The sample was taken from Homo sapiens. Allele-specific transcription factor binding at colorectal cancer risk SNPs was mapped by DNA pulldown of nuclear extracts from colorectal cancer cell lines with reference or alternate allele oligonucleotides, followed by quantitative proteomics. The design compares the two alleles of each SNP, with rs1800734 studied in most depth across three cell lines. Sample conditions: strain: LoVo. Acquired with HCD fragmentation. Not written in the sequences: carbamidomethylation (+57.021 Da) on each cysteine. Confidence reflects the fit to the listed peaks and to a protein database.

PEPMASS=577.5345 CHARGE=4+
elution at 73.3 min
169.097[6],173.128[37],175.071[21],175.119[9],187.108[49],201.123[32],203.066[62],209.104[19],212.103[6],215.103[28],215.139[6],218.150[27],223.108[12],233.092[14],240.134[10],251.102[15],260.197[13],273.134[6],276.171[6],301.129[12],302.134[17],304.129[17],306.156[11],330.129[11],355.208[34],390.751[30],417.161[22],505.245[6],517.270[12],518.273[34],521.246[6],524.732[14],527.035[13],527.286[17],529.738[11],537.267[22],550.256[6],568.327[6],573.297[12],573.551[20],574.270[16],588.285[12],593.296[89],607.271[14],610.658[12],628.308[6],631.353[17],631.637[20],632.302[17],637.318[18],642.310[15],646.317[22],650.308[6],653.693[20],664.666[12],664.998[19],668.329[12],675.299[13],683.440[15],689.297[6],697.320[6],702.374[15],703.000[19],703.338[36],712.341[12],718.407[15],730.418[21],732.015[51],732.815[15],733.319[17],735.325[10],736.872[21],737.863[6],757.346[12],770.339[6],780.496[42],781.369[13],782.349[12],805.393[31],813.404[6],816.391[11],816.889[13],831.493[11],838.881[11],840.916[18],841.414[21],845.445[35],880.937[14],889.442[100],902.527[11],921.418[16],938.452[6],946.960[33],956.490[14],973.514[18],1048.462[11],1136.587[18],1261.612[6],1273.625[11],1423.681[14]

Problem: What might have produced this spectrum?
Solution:
1. ISDVDPAHAQHYQDVLYHAK	confident

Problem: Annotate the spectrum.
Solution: {"internal-PA": 169.10, "a2": 173.13, "internal-SD-CO": 175.07, "internal-DV-CO": 187.11, "b2": 201.12, "internal-SD": 203.07, "internal-AH": 209.10, "internal-DV": 215.10, "y2": 218.15, "internal-HY-CO": 273.13, "internal-HY": 301.13, "internal-SDV": 302.13, "internal-PAH": 306.16, "internal-DVD": 330.13, "y3": 355.21, "internal-SDVD": 417.16, "y4": 518.27, "y13+++": 537.27, "y15+++": 593.30, "y10-H2O++": 628.31, "y5": 631.35, "y16+++": 631.64, "y10++": 637.32, "internal-PAHAQH": 642.31, "y17+++": 664.67, "y17+++ isotope": 665.00, "b18+++": 697.32, "y18+++": 703.00, "y18+++ isotope": 703.34, "y6": 730.42, "y19+++": 732.02, "y12++": 736.87, "y13++": 805.39, "b15++": 838.88, "y14++": 840.92, "y14++ isotope": 841.41, "y7": 845.45, "y15-NH3++": 880.94, "y15++": 889.44, "y16-NH3++": 938.45, "y16++": 946.96, "y8-NH3": 956.49, "y8": 973.51, "y9": 1136.59, "y10": 1273.63}

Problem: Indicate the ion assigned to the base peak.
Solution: The ion y15++ accounts for m/z 889.442: the last 15 residues (PAHAQHYQDVLYHAK), charge 2+.